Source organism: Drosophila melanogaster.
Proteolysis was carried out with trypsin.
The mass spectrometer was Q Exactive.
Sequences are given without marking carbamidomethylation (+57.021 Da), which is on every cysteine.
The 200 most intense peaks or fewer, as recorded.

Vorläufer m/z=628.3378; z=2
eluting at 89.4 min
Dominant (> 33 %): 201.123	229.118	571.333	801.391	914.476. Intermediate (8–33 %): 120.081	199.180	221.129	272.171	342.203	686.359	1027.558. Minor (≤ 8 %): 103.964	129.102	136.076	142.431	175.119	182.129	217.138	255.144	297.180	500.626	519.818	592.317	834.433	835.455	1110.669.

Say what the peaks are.
175.119 → y1
272.171 → y2
571.333 → y4
686.359 → y5
801.391 → y6
914.476 → y7
1027.558 → y8
229.118 → b2
342.203 → b3
255.144 → y2-NH3
201.123 → a2

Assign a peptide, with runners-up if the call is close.
DLLLN[+0.9840]DWLPR [confident, 99%]

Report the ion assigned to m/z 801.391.
Peak at m/z 801.391, assigned y6: the last 6 residues (NDWLPR), charge 1+.

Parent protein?
Dynein, axonemal, heavy chain 3, isoform D (Dnah3, Q9VZ77), residues 576 to 585.

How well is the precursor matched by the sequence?
From the calculated m/z, 628.3377, an error of +0.2 ppm follows.

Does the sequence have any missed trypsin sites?
None were missed.